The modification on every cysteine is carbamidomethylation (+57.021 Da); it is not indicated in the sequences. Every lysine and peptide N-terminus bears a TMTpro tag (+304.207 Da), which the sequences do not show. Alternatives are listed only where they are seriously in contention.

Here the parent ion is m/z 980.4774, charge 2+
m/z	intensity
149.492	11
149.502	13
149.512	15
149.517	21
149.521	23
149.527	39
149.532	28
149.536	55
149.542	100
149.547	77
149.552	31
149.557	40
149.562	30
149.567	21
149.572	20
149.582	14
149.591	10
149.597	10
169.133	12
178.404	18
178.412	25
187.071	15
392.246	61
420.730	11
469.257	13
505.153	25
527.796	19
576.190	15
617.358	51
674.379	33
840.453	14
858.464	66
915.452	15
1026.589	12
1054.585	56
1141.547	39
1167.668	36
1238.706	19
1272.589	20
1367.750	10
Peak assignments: 392.246 [b1], 617.358 [b3], 674.379 [b4], 858.464 [b6], 1054.585 [b8], 1167.668 [b9], 1238.706 [b10], 1367.750 [b11], 187.071 [y2-H2O], 840.453 [b6-H2O], 1026.589 [a8]
Call: SPQGPSPVLAEDSEGEG (99%)
PTMs: only the fixed ones; Calculated mass: 1958.9394 Da; Precursor mass error: +0.4 ppm; Backbone bonds with an ion: 8 of 16; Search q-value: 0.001; Species: Homo sapiens; Residues whose order the peaks leave open: P2-Q3, P5-S6, P7-V8, D12-G17

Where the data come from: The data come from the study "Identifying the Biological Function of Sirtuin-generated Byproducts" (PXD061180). Species sampled: Homo sapiens. Sample details: strain: HCT116; material: cell lysate; extract: soluble fraction after 48-58 °C heat gradient; multiplexed treatments: water control, O-acetyl-ADP-ribose, ADP-ribose, nicotinamide, NAD, AMP (1 mM each). Cleaved with trypsin. Instrument: Orbitrap Fusion Lumos; fragmentation: HCD.